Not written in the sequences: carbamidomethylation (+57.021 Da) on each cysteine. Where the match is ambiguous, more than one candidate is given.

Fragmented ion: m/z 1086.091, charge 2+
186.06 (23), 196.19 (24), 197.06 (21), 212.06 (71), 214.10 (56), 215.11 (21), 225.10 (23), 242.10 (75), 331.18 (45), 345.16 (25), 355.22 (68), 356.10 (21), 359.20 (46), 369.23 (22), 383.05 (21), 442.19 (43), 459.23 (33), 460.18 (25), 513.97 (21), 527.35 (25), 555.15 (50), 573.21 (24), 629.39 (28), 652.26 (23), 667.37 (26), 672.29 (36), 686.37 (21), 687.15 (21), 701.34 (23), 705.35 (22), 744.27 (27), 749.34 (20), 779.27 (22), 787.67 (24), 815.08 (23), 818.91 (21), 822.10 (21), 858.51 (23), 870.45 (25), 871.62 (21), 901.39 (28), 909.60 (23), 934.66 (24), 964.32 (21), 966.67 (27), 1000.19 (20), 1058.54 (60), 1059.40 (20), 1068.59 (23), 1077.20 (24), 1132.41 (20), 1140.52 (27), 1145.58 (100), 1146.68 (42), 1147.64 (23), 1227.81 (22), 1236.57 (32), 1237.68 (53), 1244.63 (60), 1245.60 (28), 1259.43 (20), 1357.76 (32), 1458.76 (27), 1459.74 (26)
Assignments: 331.18 (y3 +LAK), 459.23 (y4 +Q), 629.39 (y6 +AV), 744.27 (y7 +D), 1058.54 (y10 +GQE), 1145.58 (y11 +S), 573.21 (y11++), 1244.63 (y12 +V), 1357.76 (y13 +L), 1458.76 (y14 +T), 242.10 (b2 +QL), 355.22 (b3 +L), 225.10 (b2-NH3), 909.60 (b8-H2O), 214.10 (a2), 1077.20 (precursor-H2O++), 356.10 (b3 isotope), 1059.40 (y10 isotope), 1146.68 (y11 isotope), 1245.60 (y12 isotope), 1459.74 (y14 isotope)
Rank 1: QLLPNFTLVSGQEDAVQLAK
Conf.: 98%
Chemical formula: C97H159N25O31 | Theoretical neutral mass: 2170.1634 Da | Cleavages seen: 11 of 19 | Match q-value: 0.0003 | Protein: Metallo-beta-lactamase domain-containing protein (A0A3Q7GEA3) | Protein positions: 253-272 | Protein's organism: Solanum lycopersicum

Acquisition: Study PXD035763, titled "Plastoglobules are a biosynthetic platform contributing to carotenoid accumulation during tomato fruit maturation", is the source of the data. This sample is of Solanum lycopersicum origin. Plastoglobules isolated by sucrose gradient flotation, acetone precipitated, miST digestion with LysC/trypsin, SCX cleanup, nanoLC-MS/MS on Orbitrap Exploris 480. Recorded for this sample: strain: Micro-Tom; material: fruit plastoglobules. Digestion of the proteins employed trypsin. Run on Orbitrap Exploris 480. Fragments were measured at unit resolution, so match them within 0.5 m/z.